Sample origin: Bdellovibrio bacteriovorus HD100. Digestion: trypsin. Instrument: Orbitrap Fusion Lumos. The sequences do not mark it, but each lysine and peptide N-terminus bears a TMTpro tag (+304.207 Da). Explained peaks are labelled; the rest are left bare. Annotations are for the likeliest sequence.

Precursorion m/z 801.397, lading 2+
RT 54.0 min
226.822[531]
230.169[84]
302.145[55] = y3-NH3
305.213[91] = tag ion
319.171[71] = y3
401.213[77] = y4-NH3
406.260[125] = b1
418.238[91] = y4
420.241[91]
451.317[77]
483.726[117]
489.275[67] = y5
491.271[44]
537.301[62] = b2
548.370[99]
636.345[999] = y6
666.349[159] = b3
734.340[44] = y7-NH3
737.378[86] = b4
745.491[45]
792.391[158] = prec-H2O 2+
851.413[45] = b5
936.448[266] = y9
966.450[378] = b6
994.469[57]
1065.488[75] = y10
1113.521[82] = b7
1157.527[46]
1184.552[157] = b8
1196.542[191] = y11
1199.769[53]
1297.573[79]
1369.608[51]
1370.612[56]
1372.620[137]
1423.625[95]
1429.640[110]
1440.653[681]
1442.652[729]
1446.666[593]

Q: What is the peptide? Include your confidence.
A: TMEANDFAVGSR, 99%

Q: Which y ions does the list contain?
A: y3, y4, y5, y6, y9, y10 and y11.

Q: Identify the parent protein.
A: Putative glycosyl transferase (Bd1561, Q6MMR3), residues 107 to 118.

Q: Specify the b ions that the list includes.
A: b1, b2, b3, b4, b5, b6, b7 and b8.